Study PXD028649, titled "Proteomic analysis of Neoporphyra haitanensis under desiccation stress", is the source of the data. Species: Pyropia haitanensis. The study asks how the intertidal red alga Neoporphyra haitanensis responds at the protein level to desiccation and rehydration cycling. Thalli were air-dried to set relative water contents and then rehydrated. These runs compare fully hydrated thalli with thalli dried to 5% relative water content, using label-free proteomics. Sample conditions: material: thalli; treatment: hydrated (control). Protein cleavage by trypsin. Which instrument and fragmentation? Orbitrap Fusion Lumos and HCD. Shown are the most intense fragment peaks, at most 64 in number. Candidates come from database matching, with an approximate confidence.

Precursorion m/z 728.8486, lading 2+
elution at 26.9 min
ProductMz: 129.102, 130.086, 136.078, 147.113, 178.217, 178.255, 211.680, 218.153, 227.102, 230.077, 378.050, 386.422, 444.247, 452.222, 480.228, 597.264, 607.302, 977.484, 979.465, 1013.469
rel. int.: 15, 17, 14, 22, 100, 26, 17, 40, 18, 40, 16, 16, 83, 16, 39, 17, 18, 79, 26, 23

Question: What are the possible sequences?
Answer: DNIHPSWYPEAK (confident, 99%)

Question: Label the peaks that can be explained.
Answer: 147.11 y1 | 218.15 y2 | 444.25 y4 | 607.30 y5 | 977.48 y8 | 230.08 b2 | 480.23 b4 | 129.10 y1-H2O | 130.09 y1-NH3 | 227.10 PE internal | 136.08 Imm-Y

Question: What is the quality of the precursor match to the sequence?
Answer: theoretical_mz=728.8464; error=+3.0 ppm.